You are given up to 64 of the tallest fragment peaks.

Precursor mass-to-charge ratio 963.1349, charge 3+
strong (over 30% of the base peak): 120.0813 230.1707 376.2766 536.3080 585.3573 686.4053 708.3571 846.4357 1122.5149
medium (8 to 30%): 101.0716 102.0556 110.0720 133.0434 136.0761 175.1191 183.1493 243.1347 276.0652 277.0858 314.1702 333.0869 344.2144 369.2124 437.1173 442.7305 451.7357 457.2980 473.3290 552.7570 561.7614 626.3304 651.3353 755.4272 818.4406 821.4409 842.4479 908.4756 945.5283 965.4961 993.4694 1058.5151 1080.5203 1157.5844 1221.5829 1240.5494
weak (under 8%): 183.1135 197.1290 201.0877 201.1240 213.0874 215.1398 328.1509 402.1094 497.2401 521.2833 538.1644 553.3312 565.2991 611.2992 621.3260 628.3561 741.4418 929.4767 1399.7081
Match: (+229.16)-NLQTC(+57.02)M(+15.99)EVLEALC(+57.02)DGSLGDC(+57.02)K(+229.16)
Chance of being right: 99%
Mods: a TMT 6/10/11-plex tag on the N-terminus, carbamidomethylation on C5, oxidation on M6, carbamidomethylation on C13, carbamidomethylation on C20 and a TMT 6/10/11-plex tag on K21
Theoretical neutral mass: 2886.3637 Da
Bonds covered: 17 of 20
Organism: Mus musculus
Fragment matches: y1 at 376.2766, y2 at 536.3080, y3 at 651.3353, y4 at 708.3571, y5 at 821.4409, y6 at 908.4756, y7 at 965.4961, y8 at 1080.5203, y9 at 1240.5494, b1 at 344.2144, b2 at 457.2980, b3 at 585.3573, b4 at 686.4053, b5 at 846.4357, b6 at 993.4694, b7 at 1122.5149, b8 at 1221.5829, b6-CH4SO at 929.4767, b7-CH4SO at 1058.5151, b8-CH4SO at 1157.5844, b10-CH4SO at 1399.7081, a5 at 818.4406, internal SL-H2O at 183.1135, internal EA at 201.0877, internal SL at 201.1240, internal LE-CO at 215.1398, internal LE at 243.1347, internal C(+57.02)D at 276.0652, internal M(+15.99)E at 277.0858, internal LEA at 314.1702, internal C(+57.02)DG at 333.0869, internal C(+57.02)M(+15.99)E at 437.1173, internal TC(+57.02)M(+15.99)E at 538.1644, imm Q at 101.0716, imm E at 102.0556, imm C(cam) at 133.0434, tag ion at 230.1707

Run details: The sample was obtained from Mus musculus. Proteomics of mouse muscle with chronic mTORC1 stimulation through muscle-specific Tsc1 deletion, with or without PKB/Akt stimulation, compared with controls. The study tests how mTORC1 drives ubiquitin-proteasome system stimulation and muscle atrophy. Sample details: material: skeletal muscle. Proteolysis was carried out with trypsin. Note that the instrument was Q Exactive HF.